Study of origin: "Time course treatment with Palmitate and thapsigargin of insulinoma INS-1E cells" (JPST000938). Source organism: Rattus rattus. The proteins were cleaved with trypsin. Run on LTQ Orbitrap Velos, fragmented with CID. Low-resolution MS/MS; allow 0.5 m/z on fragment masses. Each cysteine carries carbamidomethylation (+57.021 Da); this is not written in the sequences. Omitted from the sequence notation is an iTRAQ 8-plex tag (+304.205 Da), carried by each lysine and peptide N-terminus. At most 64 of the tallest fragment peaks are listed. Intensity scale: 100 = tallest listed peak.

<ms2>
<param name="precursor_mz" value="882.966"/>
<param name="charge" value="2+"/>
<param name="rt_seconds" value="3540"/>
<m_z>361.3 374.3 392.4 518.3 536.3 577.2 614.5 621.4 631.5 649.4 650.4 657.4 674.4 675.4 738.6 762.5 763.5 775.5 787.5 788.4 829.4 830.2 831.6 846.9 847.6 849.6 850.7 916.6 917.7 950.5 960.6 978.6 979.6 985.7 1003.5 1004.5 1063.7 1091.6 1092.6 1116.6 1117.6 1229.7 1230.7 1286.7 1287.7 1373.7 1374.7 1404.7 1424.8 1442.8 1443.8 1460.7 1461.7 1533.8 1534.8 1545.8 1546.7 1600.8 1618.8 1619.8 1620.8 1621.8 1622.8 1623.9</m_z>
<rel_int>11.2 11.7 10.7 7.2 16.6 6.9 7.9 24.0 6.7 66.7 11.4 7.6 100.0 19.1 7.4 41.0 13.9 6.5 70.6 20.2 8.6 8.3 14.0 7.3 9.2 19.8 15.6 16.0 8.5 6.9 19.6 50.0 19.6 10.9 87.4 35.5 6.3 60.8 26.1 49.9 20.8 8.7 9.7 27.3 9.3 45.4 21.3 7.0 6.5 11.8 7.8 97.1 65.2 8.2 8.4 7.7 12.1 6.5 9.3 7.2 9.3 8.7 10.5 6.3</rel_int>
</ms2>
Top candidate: SSGLISELPSEEGR
Probability: 0.99
Could also be: n/a
PTMs: only the fixed ones | Elemental formula: C67[13C]7H125N20[15N]O28 | Monoisotopic mass: 1763.9208 Da | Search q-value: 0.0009 | Neutral mass: 1763.917 Da
What each peak is: [(361.3, "y3"), (577.2, "y5"), (674.4, "y6"), (787.5, "y7"), (916.6, "y8"), (1003.5, "y9"), (1116.6, "y10"), (1229.7, "y11"), (1286.7, "y12"), (1373.7, "y13"), (392.4, "b1"), (536.3, "b3"), (649.4, "b4"), (762.5, "b5"), (849.6, "b6"), (978.6, "b7"), (1091.6, "b8"), (1404.7, "b11"), (1533.8, "b12"), (657.4, "y6-NH3"), (518.3, "b3-H2O"), (631.5, "b4-H2O"), (831.6, "b6-H2O"), (960.6, "b7-H2O"), (621.4, "a4"), (950.5, "a7"), (1063.7, "a8"), (650.4, "b4 13C"), (675.4, "y6 13C"), (763.5, "b5 13C"), (788.4, "y7 13C"), (917.7, "y8 13C"), (979.6, "b7 13C"), (1004.5, "y9 13C"), (1092.6, "b8 13C"), (1117.6, "y10 13C"), (1287.7, "y12 13C"), (1374.7, "y13 13C"), (1534.8, "b12 13C")]